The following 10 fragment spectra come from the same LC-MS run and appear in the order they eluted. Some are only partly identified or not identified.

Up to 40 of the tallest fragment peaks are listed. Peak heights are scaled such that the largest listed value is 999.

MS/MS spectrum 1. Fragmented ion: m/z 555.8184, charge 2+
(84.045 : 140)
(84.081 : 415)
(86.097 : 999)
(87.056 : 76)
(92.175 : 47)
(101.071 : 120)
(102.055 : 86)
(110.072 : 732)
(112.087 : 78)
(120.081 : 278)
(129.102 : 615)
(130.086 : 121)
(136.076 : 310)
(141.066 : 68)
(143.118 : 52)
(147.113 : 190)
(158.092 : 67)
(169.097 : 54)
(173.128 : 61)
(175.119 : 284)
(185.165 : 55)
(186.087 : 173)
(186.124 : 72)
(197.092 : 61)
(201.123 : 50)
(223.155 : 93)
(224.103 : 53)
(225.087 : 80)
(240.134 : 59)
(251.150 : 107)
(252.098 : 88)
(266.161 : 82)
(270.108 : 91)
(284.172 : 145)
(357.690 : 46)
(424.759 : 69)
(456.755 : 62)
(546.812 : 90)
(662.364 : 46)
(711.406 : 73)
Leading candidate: no confident match

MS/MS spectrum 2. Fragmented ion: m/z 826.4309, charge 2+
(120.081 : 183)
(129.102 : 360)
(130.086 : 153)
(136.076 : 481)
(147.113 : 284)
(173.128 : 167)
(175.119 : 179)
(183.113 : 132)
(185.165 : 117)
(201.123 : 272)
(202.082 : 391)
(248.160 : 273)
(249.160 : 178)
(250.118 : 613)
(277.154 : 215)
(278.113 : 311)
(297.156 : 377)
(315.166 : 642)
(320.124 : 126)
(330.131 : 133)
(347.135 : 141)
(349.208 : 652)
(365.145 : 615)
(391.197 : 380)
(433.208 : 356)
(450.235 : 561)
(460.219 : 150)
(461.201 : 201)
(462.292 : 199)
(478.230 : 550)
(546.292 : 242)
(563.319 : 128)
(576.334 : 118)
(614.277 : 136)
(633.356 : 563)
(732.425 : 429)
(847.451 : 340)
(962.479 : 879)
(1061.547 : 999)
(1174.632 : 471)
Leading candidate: no reliable match

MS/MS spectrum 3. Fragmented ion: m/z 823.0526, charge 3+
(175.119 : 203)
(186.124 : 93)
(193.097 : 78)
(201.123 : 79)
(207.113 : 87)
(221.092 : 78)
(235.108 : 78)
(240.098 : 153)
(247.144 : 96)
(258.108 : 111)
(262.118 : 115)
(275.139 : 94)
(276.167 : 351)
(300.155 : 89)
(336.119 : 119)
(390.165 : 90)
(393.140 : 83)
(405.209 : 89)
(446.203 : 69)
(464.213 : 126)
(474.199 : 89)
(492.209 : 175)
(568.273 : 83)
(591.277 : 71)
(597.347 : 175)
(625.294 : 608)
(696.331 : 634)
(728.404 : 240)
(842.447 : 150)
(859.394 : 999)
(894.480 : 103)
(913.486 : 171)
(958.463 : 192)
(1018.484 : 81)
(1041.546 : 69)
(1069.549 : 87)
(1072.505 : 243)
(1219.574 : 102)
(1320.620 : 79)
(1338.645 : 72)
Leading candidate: no reliable match
Some peaks fit a peptide that may have been co-isolated: RVNGGLPAEWEEKTSAIIADLQANPANIASR/4 at m/z 823.68, with 175.119 is y1, 597.347 is b6, 728.404 is y7, 842.447 is y8, 894.480 is b9, 913.486 is y9, 1041.546 is y10, 1338.645 is b12

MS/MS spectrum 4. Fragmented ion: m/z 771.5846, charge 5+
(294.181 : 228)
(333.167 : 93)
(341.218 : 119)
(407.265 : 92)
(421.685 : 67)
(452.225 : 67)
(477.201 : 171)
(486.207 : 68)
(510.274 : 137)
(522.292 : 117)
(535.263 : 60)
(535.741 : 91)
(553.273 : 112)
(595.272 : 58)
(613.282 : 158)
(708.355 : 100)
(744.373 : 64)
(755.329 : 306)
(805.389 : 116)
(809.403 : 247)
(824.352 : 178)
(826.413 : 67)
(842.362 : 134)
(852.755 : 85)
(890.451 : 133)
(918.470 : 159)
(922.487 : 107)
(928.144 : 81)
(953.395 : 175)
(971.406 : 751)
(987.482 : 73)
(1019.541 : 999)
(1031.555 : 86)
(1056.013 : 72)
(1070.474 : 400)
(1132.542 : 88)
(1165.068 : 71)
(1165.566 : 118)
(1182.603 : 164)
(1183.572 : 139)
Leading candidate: no reliable match

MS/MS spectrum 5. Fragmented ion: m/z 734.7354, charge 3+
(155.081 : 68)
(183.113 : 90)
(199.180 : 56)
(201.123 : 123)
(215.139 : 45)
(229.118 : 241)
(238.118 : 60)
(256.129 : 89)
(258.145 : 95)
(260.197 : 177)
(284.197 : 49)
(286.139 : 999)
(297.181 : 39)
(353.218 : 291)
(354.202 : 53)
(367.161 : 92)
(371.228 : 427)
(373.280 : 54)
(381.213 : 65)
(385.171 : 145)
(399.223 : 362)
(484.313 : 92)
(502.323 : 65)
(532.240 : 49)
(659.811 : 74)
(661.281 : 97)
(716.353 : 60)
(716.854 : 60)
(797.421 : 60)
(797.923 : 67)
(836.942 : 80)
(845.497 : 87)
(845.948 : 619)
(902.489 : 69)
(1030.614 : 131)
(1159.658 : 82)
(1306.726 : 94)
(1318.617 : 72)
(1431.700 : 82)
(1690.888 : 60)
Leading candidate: unknown

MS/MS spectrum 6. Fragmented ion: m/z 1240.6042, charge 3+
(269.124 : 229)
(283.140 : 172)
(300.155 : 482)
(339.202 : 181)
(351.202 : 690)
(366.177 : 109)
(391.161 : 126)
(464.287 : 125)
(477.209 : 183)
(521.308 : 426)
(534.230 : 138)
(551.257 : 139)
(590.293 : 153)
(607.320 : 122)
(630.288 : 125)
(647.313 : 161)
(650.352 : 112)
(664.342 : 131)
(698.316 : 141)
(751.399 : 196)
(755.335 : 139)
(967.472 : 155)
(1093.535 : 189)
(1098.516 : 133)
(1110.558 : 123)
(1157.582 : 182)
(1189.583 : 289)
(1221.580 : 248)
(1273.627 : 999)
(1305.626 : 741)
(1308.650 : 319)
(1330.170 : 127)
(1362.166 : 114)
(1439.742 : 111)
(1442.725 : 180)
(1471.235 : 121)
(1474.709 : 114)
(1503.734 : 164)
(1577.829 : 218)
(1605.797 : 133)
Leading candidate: GELFGPNGPQLPAPNM[+15.9949]LM[+15.9949]MDRIPLMSETEGLFGK, unlikely, 35% / GELFGPNGPQLPAPNMLM[+15.9949]M[+15.9949]DRIPLMSETEGLFGK, unlikely, 25% / GELFGPNGPQLPAPNM[+15.9949]LMM[+15.9949]DRIPLMSETEGLFGK, unlikely, 25%
Positional isomers that this scan does not fully resolve.
Species: Aliivibrio salmonicida
What each peak is, taking the likeliest candidate: 1273.627 is y23-64^2, 1305.626 is y23^2, 351.202 is y3, 300.155 is b3, 521.308 is y5, 1308.650 is y12, 1189.583 is y21-64^2, 1221.580 is y21^2, 269.124 is GPN internal, 1577.829 is y14, 751.399 is y7, 1093.535 is b11-17, 339.202 is PQL internal, 283.140 is GPQ internal, 967.472 is y9, 698.316 is b7-17, 755.335 is b8-17, 1098.516 is y10, 1330.170 is y24-64^2, 464.287 is y4, 1110.558 is b11, 607.320 is PNGPQL internal, 1362.166 is y24^2, 650.352 is y6, 366.177 is PNGP internal

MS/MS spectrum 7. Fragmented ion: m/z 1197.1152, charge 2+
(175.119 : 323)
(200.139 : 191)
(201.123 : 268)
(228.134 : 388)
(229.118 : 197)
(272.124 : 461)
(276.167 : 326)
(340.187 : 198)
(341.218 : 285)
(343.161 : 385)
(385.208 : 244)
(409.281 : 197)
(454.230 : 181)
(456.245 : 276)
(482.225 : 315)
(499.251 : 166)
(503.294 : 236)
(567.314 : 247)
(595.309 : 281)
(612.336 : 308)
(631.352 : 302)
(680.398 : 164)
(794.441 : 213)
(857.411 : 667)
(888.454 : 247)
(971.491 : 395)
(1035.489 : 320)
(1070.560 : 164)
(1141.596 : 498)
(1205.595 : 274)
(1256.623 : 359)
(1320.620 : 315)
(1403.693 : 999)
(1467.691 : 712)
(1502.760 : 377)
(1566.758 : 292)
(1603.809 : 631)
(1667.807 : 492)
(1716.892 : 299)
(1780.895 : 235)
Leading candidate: unknown

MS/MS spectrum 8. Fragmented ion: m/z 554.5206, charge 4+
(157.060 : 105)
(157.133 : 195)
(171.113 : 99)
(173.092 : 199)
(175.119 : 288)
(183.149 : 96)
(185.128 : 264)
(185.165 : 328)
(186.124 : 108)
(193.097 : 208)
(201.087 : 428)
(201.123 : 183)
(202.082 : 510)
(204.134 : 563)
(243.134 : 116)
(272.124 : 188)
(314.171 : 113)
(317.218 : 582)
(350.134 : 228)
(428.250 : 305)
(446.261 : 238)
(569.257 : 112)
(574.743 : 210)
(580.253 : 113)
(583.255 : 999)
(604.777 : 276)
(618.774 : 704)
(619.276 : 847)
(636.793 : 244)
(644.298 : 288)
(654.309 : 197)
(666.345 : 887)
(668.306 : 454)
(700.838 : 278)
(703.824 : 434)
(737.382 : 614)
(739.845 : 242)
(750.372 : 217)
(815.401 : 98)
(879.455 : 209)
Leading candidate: none found

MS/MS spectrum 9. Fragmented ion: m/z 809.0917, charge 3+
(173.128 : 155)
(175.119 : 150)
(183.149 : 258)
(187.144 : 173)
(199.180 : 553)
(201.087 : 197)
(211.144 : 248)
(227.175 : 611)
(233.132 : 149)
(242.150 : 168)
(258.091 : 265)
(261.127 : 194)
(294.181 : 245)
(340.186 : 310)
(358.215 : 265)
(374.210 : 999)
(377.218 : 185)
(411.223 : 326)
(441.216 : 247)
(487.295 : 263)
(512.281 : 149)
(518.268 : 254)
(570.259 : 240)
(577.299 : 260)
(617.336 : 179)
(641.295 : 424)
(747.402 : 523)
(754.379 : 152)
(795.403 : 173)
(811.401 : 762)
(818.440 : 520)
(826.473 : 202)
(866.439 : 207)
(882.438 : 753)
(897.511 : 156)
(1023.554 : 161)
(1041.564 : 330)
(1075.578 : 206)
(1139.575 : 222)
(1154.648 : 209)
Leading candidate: unassigned
Some peaks fit a peptide that may have been co-isolated: IIM[+15.9949]LPLEASGLMGSIAGIAEM[+15.9949]FK/3 at m/z 808.76, with 227.175 is b2, 294.181 is y2, 374.210 is b3, 441.216 is y3, 487.295 is b4, 570.259 is y4, 641.295 is y5, 754.379 is y6, 811.401 is y7, 826.473 is b7, 882.438 is y8, 897.511 is b8, 1041.564 is b10, 1139.575 is y11, 1154.648 is b11

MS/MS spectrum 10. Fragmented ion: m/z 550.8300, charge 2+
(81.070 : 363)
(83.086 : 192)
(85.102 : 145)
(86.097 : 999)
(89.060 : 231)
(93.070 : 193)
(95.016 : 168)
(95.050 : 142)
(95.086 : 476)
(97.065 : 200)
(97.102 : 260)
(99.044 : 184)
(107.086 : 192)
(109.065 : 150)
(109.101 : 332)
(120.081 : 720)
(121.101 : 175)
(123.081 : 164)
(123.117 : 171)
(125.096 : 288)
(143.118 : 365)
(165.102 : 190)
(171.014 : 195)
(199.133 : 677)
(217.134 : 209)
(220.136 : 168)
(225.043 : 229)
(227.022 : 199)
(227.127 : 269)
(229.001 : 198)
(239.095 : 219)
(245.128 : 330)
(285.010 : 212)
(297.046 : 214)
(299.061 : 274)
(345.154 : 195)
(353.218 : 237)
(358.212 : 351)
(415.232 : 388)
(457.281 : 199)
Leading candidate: AADARTKLVR, possible, 60%
What each peak is: 86.097 is immonium L/I

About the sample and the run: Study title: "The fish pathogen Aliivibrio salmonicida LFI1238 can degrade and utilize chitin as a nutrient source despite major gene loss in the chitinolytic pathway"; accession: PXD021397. The sample was prepared from Aliivibrio salmonicida LFI1238. The study tests whether the fish pathogen Aliivibrio salmonicida LFI1238 can degrade and use chitin despite gene decay in its chitinolytic pathway. Proteomics was done on cultures grown on beta-chitin as the sole carbon source, split into supernatant, cell pellet and substrate-bound fractions, to detect the chitinase and lytic polysaccharide monooxygenases. Conditions of this sample: strain: LFI1238; medium: minimal medium with 1% beta-chitin as sole carbon source; time: mid-exponential phase. Enzymatic digestion was performed using trypsin. The mass spectrometer used was Q Exactive, with HCD as the fragmentation method.